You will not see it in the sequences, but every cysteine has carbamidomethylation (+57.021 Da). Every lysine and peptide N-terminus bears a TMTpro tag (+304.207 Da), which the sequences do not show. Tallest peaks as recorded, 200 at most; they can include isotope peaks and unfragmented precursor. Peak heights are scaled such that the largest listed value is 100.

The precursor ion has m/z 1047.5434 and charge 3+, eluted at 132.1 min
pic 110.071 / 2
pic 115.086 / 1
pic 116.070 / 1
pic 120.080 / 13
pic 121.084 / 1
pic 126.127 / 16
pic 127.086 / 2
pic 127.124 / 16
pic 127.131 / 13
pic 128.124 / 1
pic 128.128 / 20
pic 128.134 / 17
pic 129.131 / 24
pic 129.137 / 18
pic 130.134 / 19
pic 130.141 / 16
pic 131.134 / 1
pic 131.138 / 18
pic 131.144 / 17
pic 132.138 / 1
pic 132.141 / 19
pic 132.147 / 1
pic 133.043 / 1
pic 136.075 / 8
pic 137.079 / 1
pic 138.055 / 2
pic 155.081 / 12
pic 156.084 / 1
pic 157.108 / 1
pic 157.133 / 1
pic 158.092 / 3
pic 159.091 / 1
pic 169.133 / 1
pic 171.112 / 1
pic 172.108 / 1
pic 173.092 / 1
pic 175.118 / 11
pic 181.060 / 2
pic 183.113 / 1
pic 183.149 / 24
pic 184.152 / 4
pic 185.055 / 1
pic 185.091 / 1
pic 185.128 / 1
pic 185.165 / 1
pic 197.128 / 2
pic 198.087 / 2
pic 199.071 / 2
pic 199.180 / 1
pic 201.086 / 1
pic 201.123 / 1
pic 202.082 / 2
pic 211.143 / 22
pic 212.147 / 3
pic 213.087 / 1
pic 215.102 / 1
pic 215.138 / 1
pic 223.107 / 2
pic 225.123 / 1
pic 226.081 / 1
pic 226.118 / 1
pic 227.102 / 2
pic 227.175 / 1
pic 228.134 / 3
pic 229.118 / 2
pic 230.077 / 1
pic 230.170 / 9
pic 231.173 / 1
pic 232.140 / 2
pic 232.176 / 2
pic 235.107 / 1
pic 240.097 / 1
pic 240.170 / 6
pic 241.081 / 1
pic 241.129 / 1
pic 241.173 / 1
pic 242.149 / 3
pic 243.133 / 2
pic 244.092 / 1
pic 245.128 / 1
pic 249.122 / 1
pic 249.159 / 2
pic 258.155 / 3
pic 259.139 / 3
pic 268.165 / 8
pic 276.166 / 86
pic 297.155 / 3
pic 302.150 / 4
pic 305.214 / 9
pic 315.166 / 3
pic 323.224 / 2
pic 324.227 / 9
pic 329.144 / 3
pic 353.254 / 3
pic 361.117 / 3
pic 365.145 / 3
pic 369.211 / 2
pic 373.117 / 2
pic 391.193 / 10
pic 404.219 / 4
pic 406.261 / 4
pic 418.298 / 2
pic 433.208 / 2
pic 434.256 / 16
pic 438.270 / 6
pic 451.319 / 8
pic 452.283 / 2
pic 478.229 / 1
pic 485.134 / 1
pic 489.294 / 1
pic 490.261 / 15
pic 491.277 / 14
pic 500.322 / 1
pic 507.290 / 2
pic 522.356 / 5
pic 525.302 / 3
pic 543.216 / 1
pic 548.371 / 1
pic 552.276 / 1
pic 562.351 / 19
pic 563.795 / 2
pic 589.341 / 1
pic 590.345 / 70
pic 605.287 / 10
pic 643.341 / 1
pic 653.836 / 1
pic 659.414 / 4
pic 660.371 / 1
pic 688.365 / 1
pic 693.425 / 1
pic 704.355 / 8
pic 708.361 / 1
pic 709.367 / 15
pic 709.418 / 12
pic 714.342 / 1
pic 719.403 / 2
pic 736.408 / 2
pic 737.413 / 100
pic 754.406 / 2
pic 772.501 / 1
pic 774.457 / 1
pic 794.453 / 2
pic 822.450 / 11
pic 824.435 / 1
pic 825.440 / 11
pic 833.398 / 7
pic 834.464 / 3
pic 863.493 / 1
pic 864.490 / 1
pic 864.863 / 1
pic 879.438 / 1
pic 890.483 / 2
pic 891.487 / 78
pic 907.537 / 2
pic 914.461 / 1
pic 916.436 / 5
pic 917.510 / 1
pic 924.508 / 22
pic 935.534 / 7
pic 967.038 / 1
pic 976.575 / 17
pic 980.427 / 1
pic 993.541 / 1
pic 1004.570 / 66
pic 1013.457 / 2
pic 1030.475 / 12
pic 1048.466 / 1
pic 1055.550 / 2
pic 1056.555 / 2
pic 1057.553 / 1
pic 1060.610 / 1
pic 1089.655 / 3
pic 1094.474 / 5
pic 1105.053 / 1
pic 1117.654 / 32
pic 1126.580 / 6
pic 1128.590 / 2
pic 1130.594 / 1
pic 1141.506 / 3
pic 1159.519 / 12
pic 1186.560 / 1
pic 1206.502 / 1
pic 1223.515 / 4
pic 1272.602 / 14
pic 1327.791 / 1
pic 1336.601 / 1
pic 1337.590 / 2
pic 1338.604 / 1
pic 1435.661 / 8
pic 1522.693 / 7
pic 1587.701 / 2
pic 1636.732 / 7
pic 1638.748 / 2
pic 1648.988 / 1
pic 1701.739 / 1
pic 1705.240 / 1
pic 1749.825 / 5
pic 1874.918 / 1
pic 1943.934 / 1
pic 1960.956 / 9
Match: EGVFPGLIPILNSYLENM(ox)EVDVDTR
Match probability: 99%
Modifications: oxidation on M18
Elemental formula: C134[13C]7H223N31[15N]2O45S
Calculated monoisotopic mass: 3139.6072 Da
Explained intensity: 80%
Backbone bonds with an ion: 20 of 24
Neutral mass: 3139.608 Da
Order taken from the database: P9-I10, L11-Y14
Peak labels: 175.12 [y1], 276.17 [y2], 391.19 [y3], 490.26 [y4], 605.29 [y5], 704.36 [y6], 833.40 [y7], 980.43 [y8], 1094.47 [y9], 1223.52 [y10], 1336.60 [y11], 434.26 [b1], 491.28 [b2], 590.35 [b3], 737.41 [b4], 834.46 [b5], 891.49 [b6], 1004.57 [b7], 1117.65 [b8], 1327.79 [b10], 157.11 [y1-H2O], 158.09 [y1-NH3], 258.16 [y2-H2O], 259.14 [y2-NH3], 916.44 [y8-CH4SO], 1030.48 [y9-CH4SO], 1159.52 [y10-CH4SO], 1272.60 [y11-CH4SO], 1435.66 [y12-CH4SO], 1522.69 [y13-CH4SO], 1636.73 [y14-CH4SO], 1749.83 [y15-CH4SO], 719.40 [b4-H2O], 406.26 [a1], 562.35 [a3], 709.42 [a4], 863.49 [a6], 976.58 [a7], 1089.66 [a8], 127.09 [internal PG-CO], 155.08 [internal PG], 171.11 [internal GL], 183.15 [internal IP-CO], 199.18 [internal LI-CO], 201.12 [internal EV-CO], 202.08 [internal NS], 211.14 [internal IP], 215.10 [internal VD], 215.14 [internal LE-CO], 225.12 [internal LE-H2O], 226.08 [internal EN-H2O], 227.18 [internal LI], 228.13 [internal LN], 229.12 [internal EV], 243.13 [internal LE], 244.09 [internal EN], 245.13 [internal FP], 268.17 [internal PGL], 297.16 [internal LNS-H2O], 302.15 [internal FPG], 315.17 [internal LNS], 324.23 [internal LIP], 365.15 [internal NSY], 438.27 [internal PILN], 478.23 [internal LNSY], 525.30 [internal PILNS], 688.37 [internal PILNSY], 120.08 [F immonium], 136.08 [Y immonium], 305.21 [cleaved tag], 126.13 [reporter], 127.12 [reporter], 127.13 [reporter], 128.12 [reporter], 128.13 [reporter], 128.13 [reporter], 129.13 [reporter], 129.14 [reporter], 130.13 [reporter], 130.14 [reporter], 131.13 [reporter], 131.14 [reporter], 131.14 [reporter], 132.14 [reporter], 132.14 [reporter], 132.15 [reporter], 121.08 [F immonium isotope], 137.08 [Y immonium isotope], 156.08 [internal PG isotope], 184.15 [internal IP-CO isotope], 212.15 [internal IP isotope], 864.49 [a6 isotope]

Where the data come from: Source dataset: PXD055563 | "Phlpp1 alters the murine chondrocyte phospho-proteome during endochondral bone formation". The origin of the sample is Mus musculus. Sample conditions: material: chondrocytes; extract: total protein (unenriched); fraction: 11. Enzyme: trypsin. The instrument was Orbitrap Fusion Lumos.